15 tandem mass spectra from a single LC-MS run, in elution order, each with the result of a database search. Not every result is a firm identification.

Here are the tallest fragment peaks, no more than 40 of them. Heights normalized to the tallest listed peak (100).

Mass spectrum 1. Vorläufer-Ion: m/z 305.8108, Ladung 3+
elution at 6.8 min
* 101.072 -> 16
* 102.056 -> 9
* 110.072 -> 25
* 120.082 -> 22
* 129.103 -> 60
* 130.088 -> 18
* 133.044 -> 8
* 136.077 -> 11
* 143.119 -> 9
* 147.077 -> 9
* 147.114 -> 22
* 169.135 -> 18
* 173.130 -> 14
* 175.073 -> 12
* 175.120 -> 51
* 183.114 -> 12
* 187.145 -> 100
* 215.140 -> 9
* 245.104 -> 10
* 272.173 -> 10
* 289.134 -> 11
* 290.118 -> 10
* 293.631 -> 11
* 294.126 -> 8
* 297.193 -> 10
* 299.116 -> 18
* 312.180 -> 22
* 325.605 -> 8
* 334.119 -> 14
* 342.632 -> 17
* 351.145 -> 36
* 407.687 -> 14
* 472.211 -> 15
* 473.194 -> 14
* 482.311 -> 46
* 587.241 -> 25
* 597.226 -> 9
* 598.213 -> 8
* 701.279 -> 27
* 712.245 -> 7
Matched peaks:
ion	m/z
y1 +R	175.120
y2 +H	312.180
y3 +C(+57.02)	472.211
y4 +N(+0.98)	587.241
y4++	294.126
y5 +N	701.279
y5++	351.145
y6++ +L	407.687
b2 +TL	215.140
y5-NH3++	342.632
a2	187.145
imm(H)	110.072
imm(C(cam))	133.044
Peptide candidates:
1. TLNN(+0.98)C(+57.02)HR, high
Modifications: deamidation on N4 and carbamidomethylation on C5; Elemental formula: C35H58N14O13S; Bond coverage: 6 of 6; Measured neutral mass: 914.411 Da; Residues whose order the peaks leave open: none

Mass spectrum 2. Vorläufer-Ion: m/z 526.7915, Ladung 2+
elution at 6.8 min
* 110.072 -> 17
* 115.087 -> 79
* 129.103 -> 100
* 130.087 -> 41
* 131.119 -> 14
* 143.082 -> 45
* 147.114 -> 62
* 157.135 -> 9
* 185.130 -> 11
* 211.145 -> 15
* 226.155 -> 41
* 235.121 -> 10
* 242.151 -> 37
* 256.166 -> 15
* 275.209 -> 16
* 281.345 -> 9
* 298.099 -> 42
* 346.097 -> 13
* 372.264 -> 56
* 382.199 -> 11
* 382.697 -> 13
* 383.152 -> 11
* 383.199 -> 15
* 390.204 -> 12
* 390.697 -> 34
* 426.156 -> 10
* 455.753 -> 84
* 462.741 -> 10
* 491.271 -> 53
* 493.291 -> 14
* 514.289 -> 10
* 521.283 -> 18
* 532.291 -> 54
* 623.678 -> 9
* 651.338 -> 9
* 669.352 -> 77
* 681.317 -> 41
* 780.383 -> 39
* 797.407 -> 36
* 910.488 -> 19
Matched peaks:
ion	m/z
y1 +K	147.114
y2 +K	275.209
y3 +P	372.264
y4 +C(+57.02)	532.291
y5 +H	669.352
y6 +Q	797.407
y7 +L	910.488
y7++	455.753
y8++ +A	491.271
b2 +AA	143.082
b3 +L	256.166
b5 +QH	521.283
b6 +C(+57.02)	681.317
y1-H2O	129.103
y1-NH3	130.087
y6-NH3	780.383
y6-NH3++	390.697
a2	115.087
a5	493.291
AL-CO internal	157.135
AL internal	185.130
PK internal	226.155
LQ internal	242.151
HC(+57.02) internal	298.099
QHC(+57.02) internal	426.156
imm(H)	110.072
Peptide candidates:
1. AALQHC(+57.02)PKK, very high
Modifications: carbamidomethylation on C6; Elemental formula: C45H77N15O12S; Bond coverage: 8 of 8; Measured neutral mass: 1051.568 Da; Residues whose order the peaks leave open: none

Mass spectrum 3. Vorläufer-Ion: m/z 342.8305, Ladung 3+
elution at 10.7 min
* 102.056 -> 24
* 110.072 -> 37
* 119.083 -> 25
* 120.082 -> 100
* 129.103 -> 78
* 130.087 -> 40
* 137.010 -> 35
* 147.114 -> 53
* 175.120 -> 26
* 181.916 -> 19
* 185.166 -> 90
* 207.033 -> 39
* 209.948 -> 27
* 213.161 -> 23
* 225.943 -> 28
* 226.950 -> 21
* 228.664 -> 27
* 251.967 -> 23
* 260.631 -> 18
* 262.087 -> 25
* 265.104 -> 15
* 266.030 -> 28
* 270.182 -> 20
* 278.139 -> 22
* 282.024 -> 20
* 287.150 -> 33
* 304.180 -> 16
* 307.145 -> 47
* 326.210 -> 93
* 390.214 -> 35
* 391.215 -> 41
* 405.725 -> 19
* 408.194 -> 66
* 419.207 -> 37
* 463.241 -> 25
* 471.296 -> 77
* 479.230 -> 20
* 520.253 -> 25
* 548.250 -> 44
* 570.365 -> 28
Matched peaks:
ion	m/z
y1 +K	147.114
y2 +C(+57.02)	307.145
y3 +T	408.194
y4 +A	479.230
b2 +FR	304.180
b3 +D	419.207
b4 +E	548.250
y1-H2O	129.103
y1-NH3	130.087
b2-NH3	287.150
a3	391.215
a4	520.253
imm(E)	102.056
imm(F)	120.082
Peptide candidates:
1. FRDEATC(+57.02)K, very high
Modifications: carbamidomethylation on C7; Elemental formula: C42H67N13O15S; Bond coverage: 6 of 7; Measured neutral mass: 1025.470 Da; Residues whose order the peaks leave open: F1-R2

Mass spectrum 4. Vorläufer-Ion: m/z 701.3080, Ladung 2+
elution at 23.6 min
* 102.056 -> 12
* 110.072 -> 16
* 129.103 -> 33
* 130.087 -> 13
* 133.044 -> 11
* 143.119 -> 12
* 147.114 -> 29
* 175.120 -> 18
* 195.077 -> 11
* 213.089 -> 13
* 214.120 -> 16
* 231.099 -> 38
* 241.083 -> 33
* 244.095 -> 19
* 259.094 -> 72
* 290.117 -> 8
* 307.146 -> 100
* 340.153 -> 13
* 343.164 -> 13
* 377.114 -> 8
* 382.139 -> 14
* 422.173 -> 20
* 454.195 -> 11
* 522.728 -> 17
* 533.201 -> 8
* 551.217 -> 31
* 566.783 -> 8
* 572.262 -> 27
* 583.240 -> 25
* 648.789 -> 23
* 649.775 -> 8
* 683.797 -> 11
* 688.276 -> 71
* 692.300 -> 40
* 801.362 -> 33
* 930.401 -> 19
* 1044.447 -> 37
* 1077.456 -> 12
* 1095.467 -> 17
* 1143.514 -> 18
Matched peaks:
ion	m/z
y1 +K	147.114
y2 +C(+57.02)	307.146
y3 +D	422.173
y4 +E	551.217
y5 +H	688.276
y6 +I	801.362
y7 +Q(+0.98)	930.401
y8 +N	1044.447
y8++	522.728
y9 +V	1143.514
y9++	572.262
b2 +EE	259.094
b9	1095.467
y1-H2O	129.103
y1-NH3	130.087
y2-NH3	290.117
y4-H2O	533.201
b2-H2O	241.083
b3-H2O	340.153
b4-H2O	454.195
b5-H2O	583.240
b9-H2O	1077.456
a1	102.056
a2	231.099
parent-H2O++	692.300
VN internal	214.120
NQ(+0.98) internal	244.095
EVN internal	343.164
HED internal	382.139
imm(H)	110.072
imm(C(cam))	133.044
Peptide candidates:
1. EEVNQ(+0.98)IHEDC(+57.02)K, very high
Modifications: deamidation on Q5 and carbamidomethylation on C10; Elemental formula: C56H88N16O24S; Bond coverage: 9 of 10; Measured neutral mass: 1400.601 Da; Residues whose order the peaks leave open: none

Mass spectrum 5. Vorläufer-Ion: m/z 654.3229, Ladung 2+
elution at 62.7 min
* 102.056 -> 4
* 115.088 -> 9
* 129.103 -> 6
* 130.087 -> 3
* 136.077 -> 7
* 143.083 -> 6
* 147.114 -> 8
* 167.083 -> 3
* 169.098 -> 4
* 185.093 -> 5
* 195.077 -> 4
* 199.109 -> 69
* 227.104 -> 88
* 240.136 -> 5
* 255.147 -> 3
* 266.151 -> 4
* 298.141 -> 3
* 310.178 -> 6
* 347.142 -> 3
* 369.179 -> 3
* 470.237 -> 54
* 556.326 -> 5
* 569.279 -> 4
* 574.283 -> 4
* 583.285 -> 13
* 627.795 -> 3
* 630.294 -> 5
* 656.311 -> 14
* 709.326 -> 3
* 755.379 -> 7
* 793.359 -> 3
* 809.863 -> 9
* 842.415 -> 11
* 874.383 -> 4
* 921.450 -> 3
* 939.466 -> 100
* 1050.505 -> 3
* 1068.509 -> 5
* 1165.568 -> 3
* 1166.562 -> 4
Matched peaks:
ion	m/z
y1 +K	147.114
y2 +Y	310.178
y4 +C(+57.02)V	569.279
y5 +S	656.311
y6 +V	755.379
y7 +S	842.415
y8 +P	939.466
y8++	470.237
y9 +Q(+0.98)	1068.509
y10 +P	1165.568
y10++	583.285
b2 +AA	143.083
b3 +P	240.136
b4 +Q(+0.98)	369.179
y1-H2O	129.103
y1-NH3	130.087
y8-H2O	921.450
y9-H2O	1050.505
y10-H2O++	574.283
a2	115.088
PS-H2O internal	167.083
AP internal	169.098
PS internal	185.093
PQ(+0.98)-CO internal	199.109
PQ(+0.98) internal	227.104
APQ(+0.98) internal	298.141
VSC(+57.02) internal	347.142
PSVSC(+57.02)V internal	630.294
imm(Y)	136.077
y10 isotope	1166.562
Peptide candidates:
1. AAPQ(+0.98)PSVSC(+57.02)VYK, very high
Modifications: deamidation on Q4 and carbamidomethylation on C9; Elemental formula: C57H90N14O19S; Bond coverage: 9 of 11; Measured neutral mass: 1306.631 Da; Residues whose order the peaks leave open: C9-V10

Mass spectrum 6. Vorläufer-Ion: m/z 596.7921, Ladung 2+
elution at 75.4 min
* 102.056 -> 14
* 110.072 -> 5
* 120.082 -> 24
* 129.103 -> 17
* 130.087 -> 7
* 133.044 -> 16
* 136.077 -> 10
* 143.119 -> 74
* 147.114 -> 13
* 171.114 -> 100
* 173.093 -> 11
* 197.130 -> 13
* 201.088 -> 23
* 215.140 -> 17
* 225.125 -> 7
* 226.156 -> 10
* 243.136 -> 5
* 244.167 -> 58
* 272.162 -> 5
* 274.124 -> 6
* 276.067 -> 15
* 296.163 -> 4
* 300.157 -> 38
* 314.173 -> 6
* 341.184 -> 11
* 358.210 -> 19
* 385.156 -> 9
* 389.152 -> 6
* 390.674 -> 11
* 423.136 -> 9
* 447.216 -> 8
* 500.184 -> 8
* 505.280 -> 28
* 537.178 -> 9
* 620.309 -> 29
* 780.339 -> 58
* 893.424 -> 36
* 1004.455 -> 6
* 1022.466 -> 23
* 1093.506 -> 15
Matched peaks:
ion	m/z
y1 +K	147.114
y2 +P	244.167
y3 +N	358.210
y4 +F	505.280
y5 +D	620.309
y6 +C(+57.02)	780.339
y6++	390.674
y7 +L	893.424
y7++	447.216
y8 +Q(+0.98)	1022.466
y9 +A	1093.506
b2 +VA	171.114
b3 +Q(+0.98)	300.157
y1-H2O	129.103
y1-NH3	130.087
y2-H2O	226.156
y3-NH3	341.184
y8-H2O	1004.455
a2	143.119
a3	272.162
AQ(+0.98)-CO internal	173.093
AQ(+0.98) internal	201.088
Q(+0.98)L-CO internal	215.140
Q(+0.98)L internal	243.136
LC(+57.02) internal	274.124
C(+57.02)D internal	276.067
AQ(+0.98)L internal	314.173
LC(+57.02)D internal	389.152
C(+57.02)DF internal	423.136
C(+57.02)DFN internal	537.178
imm(F)	120.082
imm(C(cam))	133.044
Peptide candidates:
1. VAQ(+0.98)LC(+57.02)DFNPK, very high
Modifications: deamidation on Q3 and carbamidomethylation on C5; Elemental formula: C52H81N13O17S; Bond coverage: 9 of 9; Measured neutral mass: 1191.570 Da; Residues whose order the peaks leave open: none

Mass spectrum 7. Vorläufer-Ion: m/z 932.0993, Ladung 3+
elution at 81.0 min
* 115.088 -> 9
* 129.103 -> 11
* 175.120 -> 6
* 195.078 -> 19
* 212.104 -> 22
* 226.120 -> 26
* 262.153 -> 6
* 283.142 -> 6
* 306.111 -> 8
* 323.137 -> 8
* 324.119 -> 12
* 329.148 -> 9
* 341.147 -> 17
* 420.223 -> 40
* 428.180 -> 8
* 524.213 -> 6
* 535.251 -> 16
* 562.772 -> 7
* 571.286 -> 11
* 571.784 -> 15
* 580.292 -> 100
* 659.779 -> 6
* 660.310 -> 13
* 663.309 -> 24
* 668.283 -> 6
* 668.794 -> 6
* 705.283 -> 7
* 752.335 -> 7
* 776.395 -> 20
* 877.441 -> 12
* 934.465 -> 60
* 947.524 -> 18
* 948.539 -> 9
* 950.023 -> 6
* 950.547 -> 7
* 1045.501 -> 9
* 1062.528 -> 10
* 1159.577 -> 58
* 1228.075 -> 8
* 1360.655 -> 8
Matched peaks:
ion	m/z
y1 +R	175.120
y2 +S	262.153
y4 +GT	420.223
y5 +D	535.251
y6 +Q	663.309
y7 +L	776.395
y8 +T	877.441
y9 +G	934.465
y10 +Q	1062.528
y11 +P	1159.577
y11++	580.292
y13 +SN	1360.655
y19++	1045.501
b2 +NP	212.104
b3 +E	341.147
b4 +S	428.180
b6 +NY	705.283
b11++	668.283
y11-H2O++	571.286
y11-NH3++	571.784
b2-NH3	195.078
b3-H2O	323.137
b3-NH3	324.119
b5-H2O	524.213
b11-NH3++	659.779
b13-H2O++	752.335
PQ internal	226.120
PQG internal	283.142
NDV internal	329.148
Peptide candidates:
1. NPESNYC(+57.02)LKNDVSNPQGTLQDGTSR, very high
Modifications: carbamidomethylation on C7; Elemental formula: C113H180N36O45S; Bond coverage: 16 of 24; Measured neutral mass: 2793.276 Da; Residues whose order the peaks leave open: N1-P2, N5-Y6, C7-D11, S13-N14, G22-T23

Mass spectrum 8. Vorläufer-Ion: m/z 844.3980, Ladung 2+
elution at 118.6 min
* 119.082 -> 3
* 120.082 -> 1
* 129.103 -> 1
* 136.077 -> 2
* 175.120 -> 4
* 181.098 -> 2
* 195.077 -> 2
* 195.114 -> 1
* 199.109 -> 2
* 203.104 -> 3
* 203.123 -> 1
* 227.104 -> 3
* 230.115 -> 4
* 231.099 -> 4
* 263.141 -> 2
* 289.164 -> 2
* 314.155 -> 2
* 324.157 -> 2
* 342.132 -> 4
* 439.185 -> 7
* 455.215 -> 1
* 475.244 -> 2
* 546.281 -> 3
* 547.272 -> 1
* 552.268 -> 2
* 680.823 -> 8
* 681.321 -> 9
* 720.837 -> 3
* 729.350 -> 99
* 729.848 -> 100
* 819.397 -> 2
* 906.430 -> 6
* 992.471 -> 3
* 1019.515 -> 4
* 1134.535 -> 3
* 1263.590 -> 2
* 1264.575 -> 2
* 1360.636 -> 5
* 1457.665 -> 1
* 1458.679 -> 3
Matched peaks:
ion	m/z
y1 +R	175.120
y2 +N	289.164
y3 +W	475.244
y4 +A	546.281
y6 +C(+57.02)I	819.397
y7 +S	906.430
y8 +I	1019.515
y9 +D	1134.535
y10 +E	1263.590
y11 +P	1360.636
y11++	680.823
y12++ +P	729.350
b2 +TQ(+0.98)	231.099
y12-NH3++	720.837
a2	203.104
PP internal	195.114
Q(+0.98)P-CO internal	199.109
Q(+0.98)P internal	227.104
Q(+0.98)PP internal	324.157
PED internal	342.132
PPED internal	439.185
PEDI internal	455.215
PPEDI internal	552.268
y11++ isotope	681.321
y12++ isotope	729.848
Peptide candidates:
1. TQ(+0.98)PPEDISC(+57.02)IAWNR, very high
Modifications: deamidation on Q2 and carbamidomethylation on C9; Elemental formula: C72H110N20O25S; Bond coverage: 11 of 13; Measured neutral mass: 1686.781 Da; Residues whose order the peaks leave open: T1-Q2, C9-I10

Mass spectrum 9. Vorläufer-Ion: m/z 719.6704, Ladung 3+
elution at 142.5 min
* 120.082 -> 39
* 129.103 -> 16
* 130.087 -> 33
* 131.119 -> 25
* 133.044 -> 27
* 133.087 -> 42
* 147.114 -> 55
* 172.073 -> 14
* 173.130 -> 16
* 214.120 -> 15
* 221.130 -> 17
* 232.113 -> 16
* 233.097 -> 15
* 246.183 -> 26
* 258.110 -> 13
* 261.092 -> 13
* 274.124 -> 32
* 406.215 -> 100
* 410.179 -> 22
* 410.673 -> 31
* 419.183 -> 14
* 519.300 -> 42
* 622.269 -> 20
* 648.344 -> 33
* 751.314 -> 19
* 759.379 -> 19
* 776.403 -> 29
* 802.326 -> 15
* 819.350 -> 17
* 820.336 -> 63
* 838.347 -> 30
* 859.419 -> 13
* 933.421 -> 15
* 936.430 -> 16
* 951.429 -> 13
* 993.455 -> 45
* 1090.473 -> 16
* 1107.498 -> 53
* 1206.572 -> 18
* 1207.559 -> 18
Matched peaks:
ion	m/z
y1 +K	147.114
y2 +V	246.183
y3 +C(+57.02)	406.215
y4 +I	519.300
y5 +E	648.344
y6 +Q	776.403
y7 +C(+57.02)	936.430
y8 +G	993.455
y9 +N	1107.498
y10 +V	1206.572
b2 +LC(+57.02)	274.124
b6	622.269
b7 +Q(+0.98)	751.314
b8 +S	838.347
b9 +I	951.429
y1-H2O	129.103
y1-NH3	130.087
y6-NH3	759.379
y9-NH3	1090.473
b8-H2O	820.336
b9-H2O	933.421
NG internal	172.073
VN internal	214.120
QE internal	258.110
imm(F)	120.082
imm(C(cam))	133.044
Peptide candidates:
1. LC(+57.02)GSGFQ(+0.98)SIVNGC(+57.02)QEIC(+57.02)VK, very high
Modifications: carbamidomethylation on C2, deamidation on Q7, carbamidomethylation on C13 and carbamidomethylation on C17; Elemental formula: C89H145N25O31S3; Bond coverage: 14 of 18; Measured neutral mass: 2155.989 Da; Residues whose order the peaks leave open: L1-C2, G3-F6

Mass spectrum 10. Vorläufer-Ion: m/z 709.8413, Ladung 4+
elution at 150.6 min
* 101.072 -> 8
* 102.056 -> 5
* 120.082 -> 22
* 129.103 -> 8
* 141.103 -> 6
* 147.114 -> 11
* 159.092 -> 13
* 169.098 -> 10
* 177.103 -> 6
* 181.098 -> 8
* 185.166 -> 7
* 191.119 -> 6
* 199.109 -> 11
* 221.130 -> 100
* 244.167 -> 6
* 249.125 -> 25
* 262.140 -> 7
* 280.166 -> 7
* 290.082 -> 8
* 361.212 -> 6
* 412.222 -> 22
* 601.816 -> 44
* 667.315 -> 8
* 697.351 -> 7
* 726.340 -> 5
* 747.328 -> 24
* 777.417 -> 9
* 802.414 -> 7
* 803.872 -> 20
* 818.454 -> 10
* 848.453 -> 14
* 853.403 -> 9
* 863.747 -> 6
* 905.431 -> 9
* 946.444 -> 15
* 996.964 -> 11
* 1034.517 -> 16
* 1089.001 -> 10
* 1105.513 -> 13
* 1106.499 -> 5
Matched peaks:
ion	m/z
y1 +K	147.114
y2 +D	262.140
y3 +V	361.212
y8	905.431
y10 +AE	1105.513
y12++ +Q(+0.98)V	667.315
y13++ +C(+57.02)	747.328
y14++ +I	803.872
y15++ +V	853.403
y17++ +GE	946.444
y18++ +T	996.964
y20++ +PS	1089.001
y20+++	726.340
b2 +TF	249.125
y1-H2O	129.103
a2	221.130
PT-H2O internal	181.098
PT internal	199.109
C(+57.02)Q(+0.98) internal	290.082
PTVN internal	412.222
imm(E)	102.056
imm(F)	120.082
Peptide candidates:
1. TFPTVNPSTGEVIC(+57.02)Q(+0.98)VAEGDKEDVDK, very high
Modifications: carbamidomethylation on C14 and deamidation on Q15; Elemental formula: C120H190N30O47S; Bond coverage: 13 of 25; Measured neutral mass: 2835.336 Da; Residues whose order the peaks leave open: T1-F2, P3-N6, P7-S8, G10-E11, Q15-V16, A17-E18, G19-D23

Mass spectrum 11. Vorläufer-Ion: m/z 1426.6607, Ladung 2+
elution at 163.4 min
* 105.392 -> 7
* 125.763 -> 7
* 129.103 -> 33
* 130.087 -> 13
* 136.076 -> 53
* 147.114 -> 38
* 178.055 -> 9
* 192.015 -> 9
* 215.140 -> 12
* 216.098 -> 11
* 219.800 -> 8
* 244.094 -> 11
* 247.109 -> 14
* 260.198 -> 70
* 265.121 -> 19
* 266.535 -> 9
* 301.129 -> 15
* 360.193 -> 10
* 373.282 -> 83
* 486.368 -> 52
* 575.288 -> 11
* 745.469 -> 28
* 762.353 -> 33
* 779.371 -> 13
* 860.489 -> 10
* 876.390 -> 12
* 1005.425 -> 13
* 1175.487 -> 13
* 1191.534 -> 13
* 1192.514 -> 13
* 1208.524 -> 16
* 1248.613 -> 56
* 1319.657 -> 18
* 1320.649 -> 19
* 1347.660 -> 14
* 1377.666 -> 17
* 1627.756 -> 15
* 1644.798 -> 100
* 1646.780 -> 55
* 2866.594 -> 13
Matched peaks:
ion	m/z
y1 +K	147.114
y2 +L	260.198
y3 +L	373.282
y4 +L	486.368
y6 +C(+57.02)V	745.469
y7 +D	860.489
y11	1248.613
y12 +A	1319.657
y15 +PNN	1644.798
b2 +LT	215.140
b6	779.371
b10	1208.524
y1-H2O	129.103
y1-NH3	130.087
y15-NH3	1627.756
b3-H2O	360.193
b5-H2O	575.288
b6-NH3	762.353
b7-NH3	876.390
b8-NH3	1005.425
TN internal	216.098
NE internal	244.094
TY-H2O internal	247.109
TY internal	265.121
NW internal	301.129
imm(Y)	136.076
Peptide candidates:
1. LTYTNWNEGEPNNAGSDEDC(+57.02)VLLLK, high
Modifications: carbamidomethylation on C20; Elemental formula: C122H186N32O45S; Bond coverage: 11 of 24; Measured neutral mass: 2851.307 Da; Residues whose order the peaks leave open: L1-T2, Y3-W6, N7-E10, P11-N13, G15-E18, C20-V21

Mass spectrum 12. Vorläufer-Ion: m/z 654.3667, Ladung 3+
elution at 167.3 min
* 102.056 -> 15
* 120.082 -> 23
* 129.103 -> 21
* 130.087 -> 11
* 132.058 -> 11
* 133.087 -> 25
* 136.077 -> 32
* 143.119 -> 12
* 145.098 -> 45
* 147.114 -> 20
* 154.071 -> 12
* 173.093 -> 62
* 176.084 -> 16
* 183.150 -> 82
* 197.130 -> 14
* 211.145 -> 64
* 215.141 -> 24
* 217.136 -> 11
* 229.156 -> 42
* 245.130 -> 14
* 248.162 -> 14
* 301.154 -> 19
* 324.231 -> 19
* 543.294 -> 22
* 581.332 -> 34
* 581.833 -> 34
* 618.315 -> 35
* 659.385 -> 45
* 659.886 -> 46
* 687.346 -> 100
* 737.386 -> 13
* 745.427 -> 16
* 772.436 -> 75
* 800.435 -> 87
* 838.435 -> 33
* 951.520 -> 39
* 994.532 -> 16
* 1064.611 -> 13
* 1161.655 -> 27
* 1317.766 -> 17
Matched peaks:
ion	m/z
y1 +K	147.114
y2 +T	248.162
y6	737.386
y7 +T	838.435
y8 +L	951.520
y9 +L	1064.611
y10 +P	1161.655
y10++	581.332
b5	543.294
b7 +SG	687.346
b8 +I	800.435
y1-H2O	129.103
y1-NH3	130.087
a8	772.436
IPL internal	324.231
imm(F)	120.082
y10++ isotope	581.833
Peptide candidates:
1. RTAVDSGIPLLTN(+0.98)FQVTK, low
2. RTAVDSGIPLLTNFQ(+0.98)VTK, low
The site of the modification is ambiguous.
Measured neutral mass: 1960.078 Da

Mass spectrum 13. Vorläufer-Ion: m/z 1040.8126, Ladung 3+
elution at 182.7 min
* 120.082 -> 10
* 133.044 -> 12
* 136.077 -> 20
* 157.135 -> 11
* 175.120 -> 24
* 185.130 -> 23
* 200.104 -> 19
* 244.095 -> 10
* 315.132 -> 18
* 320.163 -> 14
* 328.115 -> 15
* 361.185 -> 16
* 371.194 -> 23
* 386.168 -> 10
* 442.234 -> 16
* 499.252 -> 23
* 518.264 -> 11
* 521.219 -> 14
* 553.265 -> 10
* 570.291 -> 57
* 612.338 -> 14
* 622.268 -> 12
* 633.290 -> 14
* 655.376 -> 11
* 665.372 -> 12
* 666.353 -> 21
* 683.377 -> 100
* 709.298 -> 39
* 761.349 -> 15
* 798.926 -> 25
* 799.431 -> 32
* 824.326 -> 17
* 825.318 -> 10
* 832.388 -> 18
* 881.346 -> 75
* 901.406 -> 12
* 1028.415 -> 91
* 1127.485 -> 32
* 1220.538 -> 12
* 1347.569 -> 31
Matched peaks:
ion	m/z
y1 +R	175.120
y3 +GQ(+0.98)	361.185
y4 +C(+57.02)	521.219
y5 +T	622.268
y6 +S	709.298
y7 +D	824.326
y8 +G	881.346
y9 +F	1028.415
y10 +V	1127.485
y12 +GY	1347.569
b2 +AL	185.130
b4 +AD	371.194
b5 +A	442.234
b6 +Q	570.291
b7 +I	683.377
b6-NH3	553.265
b7-H2O	665.372
b7-NH3	666.353
a2	157.135
AQ internal	200.104
DQ internal	244.095
DAQ internal	315.132
VGY internal	320.163
ADAQ internal	386.168
PYSAV internal	518.264
PYSAVD internal	633.290
imm(F)	120.082
imm(C(cam))	133.044
imm(Y)	136.077
Peptide candidates:
1. ALADAQIPYSAVDQAC(+57.02)VGYVFGDSTC(+57.02)GQ(+0.98)R, very high
Modifications: carbamidomethylation on C16, carbamidomethylation on C26 and deamidation on Q28; Elemental formula: C133H202N36O47S2; Bond coverage: 15 of 28; Measured neutral mass: 3119.416 Da; Residues whose order the peaks leave open: A1-L2, A3-D4, P8-V17, G18-Y19, G27-Q28

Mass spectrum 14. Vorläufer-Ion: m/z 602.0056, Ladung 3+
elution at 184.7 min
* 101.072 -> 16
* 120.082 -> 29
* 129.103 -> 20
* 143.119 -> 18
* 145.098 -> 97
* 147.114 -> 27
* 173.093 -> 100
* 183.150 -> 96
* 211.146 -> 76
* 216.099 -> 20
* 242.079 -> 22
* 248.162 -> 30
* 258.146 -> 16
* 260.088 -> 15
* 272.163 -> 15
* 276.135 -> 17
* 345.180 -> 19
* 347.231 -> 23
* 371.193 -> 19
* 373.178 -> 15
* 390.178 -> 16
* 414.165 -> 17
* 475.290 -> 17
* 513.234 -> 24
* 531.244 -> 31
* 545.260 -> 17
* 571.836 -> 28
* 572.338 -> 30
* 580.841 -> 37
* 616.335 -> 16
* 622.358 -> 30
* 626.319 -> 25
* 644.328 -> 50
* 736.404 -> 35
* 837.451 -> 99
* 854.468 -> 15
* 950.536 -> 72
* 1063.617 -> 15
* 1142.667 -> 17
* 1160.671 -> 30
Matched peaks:
ion	m/z
y1 +K	147.114
y2 +T	248.162
y3 +V	347.231
y4 +Q	475.290
y5 +F	622.358
y6 +N	736.404
y7 +T	837.451
y8 +L	950.536
y9 +L	1063.617
y10 +P	1160.671
y10++	580.841
b2 +TA	173.093
b3 +V	272.163
b6 +DSG	531.244
b7 +I	644.328
b9 +PL	854.468
y1-H2O	129.103
y10-H2O	1142.667
y10-H2O++	571.836
b6-H2O	513.234
b7-H2O	626.319
a2	145.098
a7	616.335
IP-CO internal	183.150
IP internal	211.146
TN internal	216.099
DSG-H2O internal	242.079
SGI internal	258.146
DSG internal	260.088
FQ internal	276.135
NFQ internal	390.178
imm(Q)	101.072
imm(F)	120.082
y10-H2O++ isotope	572.338
Peptide candidates:
1. TAVDSGIPLLTNFQVTK, very high
Modifications: none; Elemental formula: C81H134N20O26; Bond coverage: 13 of 16; Measured neutral mass: 1802.995 Da; Residues whose order the peaks leave open: T1-A2, D4-G6

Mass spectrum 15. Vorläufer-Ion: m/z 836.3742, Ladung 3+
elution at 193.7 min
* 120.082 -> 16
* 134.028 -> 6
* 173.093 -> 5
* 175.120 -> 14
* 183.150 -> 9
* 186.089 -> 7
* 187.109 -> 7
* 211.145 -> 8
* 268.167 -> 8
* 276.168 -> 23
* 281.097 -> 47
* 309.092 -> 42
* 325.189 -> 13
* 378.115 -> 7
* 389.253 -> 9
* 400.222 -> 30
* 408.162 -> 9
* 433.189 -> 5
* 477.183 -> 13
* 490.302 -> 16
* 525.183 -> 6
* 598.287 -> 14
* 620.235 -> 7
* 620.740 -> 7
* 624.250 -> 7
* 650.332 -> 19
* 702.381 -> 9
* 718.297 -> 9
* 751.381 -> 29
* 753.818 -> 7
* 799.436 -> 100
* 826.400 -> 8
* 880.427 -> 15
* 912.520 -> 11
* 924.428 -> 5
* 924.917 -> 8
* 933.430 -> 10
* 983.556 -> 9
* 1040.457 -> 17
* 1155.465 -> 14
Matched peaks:
ion	m/z
y1 +R	175.120
y2 +T	276.168
y3 +I	389.253
y4 +T	490.302
y5 +C(+57.02)	650.332
y6 +T	751.381
y7 +E	880.427
y8 +C(+57.02)	1040.457
y16-H2O++	924.917
imm(F)	120.082
Peptide candidates:
1. C(+57.02)FVSFPLN(+0.98)TGDLDC(+57.02)ETC(+57.02)TITR, high
Modifications: carbamidomethylation on C1, deamidation on N8, carbamidomethylation on C14 and carbamidomethylation on C17; Elemental formula: C105H163N27O38S3; Bond coverage: 8 of 20; Measured neutral mass: 2506.101 Da; Residues whose order the peaks leave open: C1-D13

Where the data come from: The material is from Homo sapiens. The enzyme used for digestion was trypsin. The spectra were recorded with HCD fragmentation.